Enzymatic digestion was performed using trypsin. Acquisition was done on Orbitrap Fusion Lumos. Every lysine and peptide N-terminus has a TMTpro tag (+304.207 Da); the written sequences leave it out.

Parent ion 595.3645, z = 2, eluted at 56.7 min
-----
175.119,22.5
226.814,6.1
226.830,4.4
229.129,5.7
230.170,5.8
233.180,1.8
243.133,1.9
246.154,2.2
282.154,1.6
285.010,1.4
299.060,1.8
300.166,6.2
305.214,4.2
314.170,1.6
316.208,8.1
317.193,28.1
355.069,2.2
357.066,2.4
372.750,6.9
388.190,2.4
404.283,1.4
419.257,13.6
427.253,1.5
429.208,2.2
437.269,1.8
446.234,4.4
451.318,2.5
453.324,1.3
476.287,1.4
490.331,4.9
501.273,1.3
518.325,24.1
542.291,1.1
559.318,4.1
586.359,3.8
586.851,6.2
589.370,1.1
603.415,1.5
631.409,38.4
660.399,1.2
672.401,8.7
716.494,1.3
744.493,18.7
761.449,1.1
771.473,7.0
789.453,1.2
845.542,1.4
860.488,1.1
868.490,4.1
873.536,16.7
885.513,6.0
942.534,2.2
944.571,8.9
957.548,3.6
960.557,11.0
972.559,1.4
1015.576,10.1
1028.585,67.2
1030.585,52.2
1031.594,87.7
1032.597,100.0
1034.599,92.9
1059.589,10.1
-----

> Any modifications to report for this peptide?
Modifications to report: none.

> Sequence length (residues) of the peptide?
Residues: 8.

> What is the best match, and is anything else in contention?
NVLIEAAR
How sure: 99%

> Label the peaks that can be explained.
b3 = 631.409; y3 = 317.193; b2 = 518.325; y1 = 175.119; b4 = 744.493; b5 = 873.536; b1 = 419.257; b6 = 944.571; y6 = 672.401; y7 = 771.473; precursor-NH3++ = 586.851; y3-NH3 = 300.166; y2-NH3 = 229.129; a2 = 490.331; y4 = 446.234; whole tag = 305.214; y5 = 559.318; precursor-H2O++ = 586.359; y4-NH3 = 429.208; y2 = 246.154; int. IEA = 314.170; int. LIEA = 427.253; a3 = 603.415; a5 = 845.542; a4 = 716.494; y5-NH3 = 542.291

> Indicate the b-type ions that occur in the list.
b1, b2, b3, b4, b5 and b6.

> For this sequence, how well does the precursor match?
Theory gives m/z 595.3648; the error is then -0.6 ppm.

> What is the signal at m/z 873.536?
It is b5 at m/z 873.536: the first 5 residues (NVLIE), charge 1+.